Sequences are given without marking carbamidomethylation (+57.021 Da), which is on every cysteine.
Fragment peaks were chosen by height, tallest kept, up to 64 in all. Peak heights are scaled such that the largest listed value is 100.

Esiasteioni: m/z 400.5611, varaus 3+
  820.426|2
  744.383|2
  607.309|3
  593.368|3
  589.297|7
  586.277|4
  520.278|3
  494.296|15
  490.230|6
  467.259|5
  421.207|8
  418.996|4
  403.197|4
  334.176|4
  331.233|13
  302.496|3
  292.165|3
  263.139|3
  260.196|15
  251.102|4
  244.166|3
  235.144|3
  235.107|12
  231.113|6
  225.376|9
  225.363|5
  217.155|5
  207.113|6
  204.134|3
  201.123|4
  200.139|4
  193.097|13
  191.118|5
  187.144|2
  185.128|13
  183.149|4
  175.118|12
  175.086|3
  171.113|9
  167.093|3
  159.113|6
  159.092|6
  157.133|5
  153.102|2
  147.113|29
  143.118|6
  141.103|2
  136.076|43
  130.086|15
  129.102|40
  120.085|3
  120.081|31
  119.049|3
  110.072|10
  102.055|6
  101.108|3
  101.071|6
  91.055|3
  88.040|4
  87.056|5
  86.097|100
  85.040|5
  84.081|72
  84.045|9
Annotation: 86.10: L/I immonium | 84.08: K-NH3 immonium | 136.08: Y immonium | 129.10: y1-H2O | 147.11: y1 | 130.09: y1-NH3 | 260.20: y2 | 494.30: y4 | 331.23: y3 | 185.13: internal AL | 235.11: internal YA | 84.05: E-H2O immonium | 421.21: b3 | 589.30: b5-H2O | 102.06: E immonium | 207.11: internal YA-CO | 157.13: internal AL-CO | 403.20: b3-H2O | 334.18: internal VYA | 607.31: b5 | 593.37: y5 | 292.17: b2 | 263.14: internal VY | 520.28: b4 | 235.14: internal VY-CO | 101.11: a1
Leading candidate: KYEVSVYALK (0.99)
PTMs: none
Monoisotopic mass: 1198.6598 Da
Intensity explained: 67%
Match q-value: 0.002
Source protein: Fibronectin (FN1, P02751)
Residues: 1878-1887
Species: Homo sapiens
Precursor neutral mass: 1198.661 Da
Order taken from the database: K1-Y2

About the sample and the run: The origin of the sample is Homo sapiens. Sample conditions: material: Achilles tendon biopsy; clinical group: acute Achilles tendon rupture; method: C18 nanoLC, Q Exactive HF, data-dependent HCD. Enzyme used for proteolysis: trypsin. How were the ions fragmented? By HCD.